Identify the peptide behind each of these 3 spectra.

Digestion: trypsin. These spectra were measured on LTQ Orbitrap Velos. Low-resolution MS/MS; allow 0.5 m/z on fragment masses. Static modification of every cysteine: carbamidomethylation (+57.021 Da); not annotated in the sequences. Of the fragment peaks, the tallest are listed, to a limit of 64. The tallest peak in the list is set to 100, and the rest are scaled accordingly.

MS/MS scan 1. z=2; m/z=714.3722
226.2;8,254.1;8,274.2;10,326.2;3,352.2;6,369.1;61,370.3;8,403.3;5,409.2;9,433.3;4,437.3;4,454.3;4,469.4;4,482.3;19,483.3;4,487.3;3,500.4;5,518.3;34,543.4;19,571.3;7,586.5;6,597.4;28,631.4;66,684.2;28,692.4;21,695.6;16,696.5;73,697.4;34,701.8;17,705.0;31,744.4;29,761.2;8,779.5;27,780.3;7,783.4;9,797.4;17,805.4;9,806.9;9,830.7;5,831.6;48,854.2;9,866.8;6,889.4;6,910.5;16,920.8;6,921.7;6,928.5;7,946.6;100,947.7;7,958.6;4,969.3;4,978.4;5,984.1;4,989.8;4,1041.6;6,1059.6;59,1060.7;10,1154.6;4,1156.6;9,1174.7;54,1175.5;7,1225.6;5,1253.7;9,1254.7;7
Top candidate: [+26.0157]-NLDLDSIIDEVR, 0.90
Backbone bonds with an ion: 10 of 11
Labelled peaks:
226.2,a2+
254.1,b2+
274.2,y2+
352.2,b3-NH3+
369.1,b3+
370.3,b3+ isotope
403.3,y3+
454.3,a4+
482.3,b4+
483.3,b4+ isotope
500.4,y4-H2O+
518.3,y4+
597.4,b5+
631.4,y5+
684.2,b6+
705.0,precursor-H2O++
744.4,y6+
779.5,b7-H2O+
797.4,b7+
831.6,y7+
910.5,b8+
928.5,y8-H2O+
946.6,y8+
947.7,y8+ isotope
1041.6,y9-H2O+
1059.6,y9+
1060.7,y9+ isotope
1154.6,b10+
1156.6,y10-H2O+
1174.7,y10+
1175.5,y10+ isotope
1225.6,a11+
1253.7,b11+
1254.7,b11+ isotope

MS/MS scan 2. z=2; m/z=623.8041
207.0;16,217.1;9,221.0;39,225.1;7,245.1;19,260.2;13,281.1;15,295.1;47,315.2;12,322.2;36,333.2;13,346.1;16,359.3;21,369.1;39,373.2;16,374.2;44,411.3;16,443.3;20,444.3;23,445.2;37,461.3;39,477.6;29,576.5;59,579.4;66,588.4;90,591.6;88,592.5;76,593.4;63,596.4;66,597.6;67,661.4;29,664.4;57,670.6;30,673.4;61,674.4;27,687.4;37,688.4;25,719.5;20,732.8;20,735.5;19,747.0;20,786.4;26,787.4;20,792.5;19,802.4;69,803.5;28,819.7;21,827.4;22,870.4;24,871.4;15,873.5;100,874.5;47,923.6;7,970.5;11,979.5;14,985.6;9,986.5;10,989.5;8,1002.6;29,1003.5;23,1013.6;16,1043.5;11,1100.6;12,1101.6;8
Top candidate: [+26.0157]-M[+15.9949]AEAELVQEGK, 0.90
Backbone bonds with an ion: 9 of 10
Labelled peaks:
217.1,a2+
245.1,b2+
315.2,y3-H2O+
333.2,y3+
346.1,a3+
374.2,b3+
443.3,y4-H2O+
444.3,y4-NH3+
445.2,b4+
461.3,y4+
673.4,y6+
674.4,y6+ isotope
687.4,b6+
786.4,b7+
802.4,y7+
803.5,y7+ isotope
873.5,y8+
874.5,y8+ isotope
1002.6,y9+
1003.5,y9+ isotope
1043.5,b9+
1100.6,b10+
1101.6,b10+ isotope

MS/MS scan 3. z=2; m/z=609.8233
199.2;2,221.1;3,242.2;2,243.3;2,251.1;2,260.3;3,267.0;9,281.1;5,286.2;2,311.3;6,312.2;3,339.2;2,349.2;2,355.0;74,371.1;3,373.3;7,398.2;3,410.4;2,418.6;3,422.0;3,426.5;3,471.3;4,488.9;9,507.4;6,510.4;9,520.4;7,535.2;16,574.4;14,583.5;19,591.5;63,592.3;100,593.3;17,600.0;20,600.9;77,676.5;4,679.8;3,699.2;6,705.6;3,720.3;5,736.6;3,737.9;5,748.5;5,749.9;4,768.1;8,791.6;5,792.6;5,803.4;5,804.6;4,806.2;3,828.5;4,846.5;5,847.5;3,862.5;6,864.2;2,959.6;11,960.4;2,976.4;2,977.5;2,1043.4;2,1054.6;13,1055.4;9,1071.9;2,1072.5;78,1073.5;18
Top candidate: [+27.9949]-TLNNDIM[+15.9949]LIK, 0.85
Formula: C52H91N13O18S
Backbone bonds with an ion: 7 of 9
Labelled peaks:
242.2,y2-H2O+
260.3,y2+
339.2,b3-H2O+
373.3,y3+
471.3,b4+
488.9,y8++
520.4,y4+
600.9,precursor-H2O++
699.2,b6+
748.5,y6+
828.5,b7-H2O+
846.5,b7+
847.5,b7+ isotope
862.5,y7+
959.6,b8+ or y8-NH3+
1054.6,b9-H2O+
1055.4,b9-H2O+ isotope
1072.5,b9+
1073.5,b9+ isotope